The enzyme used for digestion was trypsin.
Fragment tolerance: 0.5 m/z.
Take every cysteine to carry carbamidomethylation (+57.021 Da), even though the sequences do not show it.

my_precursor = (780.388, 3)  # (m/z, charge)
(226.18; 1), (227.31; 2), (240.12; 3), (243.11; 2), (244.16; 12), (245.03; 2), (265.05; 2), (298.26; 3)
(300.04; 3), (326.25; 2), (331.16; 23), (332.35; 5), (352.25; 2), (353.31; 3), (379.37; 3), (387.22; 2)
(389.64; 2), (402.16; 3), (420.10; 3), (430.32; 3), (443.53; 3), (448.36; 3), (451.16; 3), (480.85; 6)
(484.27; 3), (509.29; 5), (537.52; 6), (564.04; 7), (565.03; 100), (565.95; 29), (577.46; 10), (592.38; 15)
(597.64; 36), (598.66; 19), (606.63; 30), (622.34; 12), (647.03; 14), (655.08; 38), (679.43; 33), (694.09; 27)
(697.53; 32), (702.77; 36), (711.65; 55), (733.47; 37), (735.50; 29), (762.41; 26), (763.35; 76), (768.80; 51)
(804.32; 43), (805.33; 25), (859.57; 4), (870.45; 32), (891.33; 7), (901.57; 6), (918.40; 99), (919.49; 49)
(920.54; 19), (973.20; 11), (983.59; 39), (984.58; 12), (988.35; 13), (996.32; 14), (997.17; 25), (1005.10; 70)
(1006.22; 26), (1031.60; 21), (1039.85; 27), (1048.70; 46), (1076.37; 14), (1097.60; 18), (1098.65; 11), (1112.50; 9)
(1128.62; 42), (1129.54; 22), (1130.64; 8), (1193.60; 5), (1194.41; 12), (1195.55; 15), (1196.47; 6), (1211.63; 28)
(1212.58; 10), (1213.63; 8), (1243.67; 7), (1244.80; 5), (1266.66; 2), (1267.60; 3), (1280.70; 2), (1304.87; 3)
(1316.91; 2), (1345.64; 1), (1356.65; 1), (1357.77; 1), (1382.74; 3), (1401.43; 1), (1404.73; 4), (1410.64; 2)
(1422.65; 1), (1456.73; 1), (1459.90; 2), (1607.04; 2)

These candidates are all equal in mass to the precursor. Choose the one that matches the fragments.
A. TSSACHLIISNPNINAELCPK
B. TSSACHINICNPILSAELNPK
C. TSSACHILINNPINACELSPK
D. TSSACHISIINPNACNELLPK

The answer is C.

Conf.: 0.99
Annotated peaks:
mz,ion
244.16,y2
331.16,y3
733.47,y6
918.40,y8
1031.60,y9
1128.62,y10
565.03,y10^2
1356.65,y12
735.50,y13^2
997.17,y17^2
1076.37,y19^2
379.37,b7^2
870.45,b8
983.59,b9
1097.60,b10
1211.63,b11
606.63,b11^2
655.08,b12^2
711.65,b13^2
768.80,b14^2
1005.10,b18^2
1048.70,b19^2
1193.60,b11-H2O
1404.73,b13-NH3
804.32,y7 or b15^2
919.49,y8 iso1
984.58,b9 iso1
1098.65,b10 iso1
1129.54,y10 iso1
1212.58,b11 iso1
1357.77,y12 iso1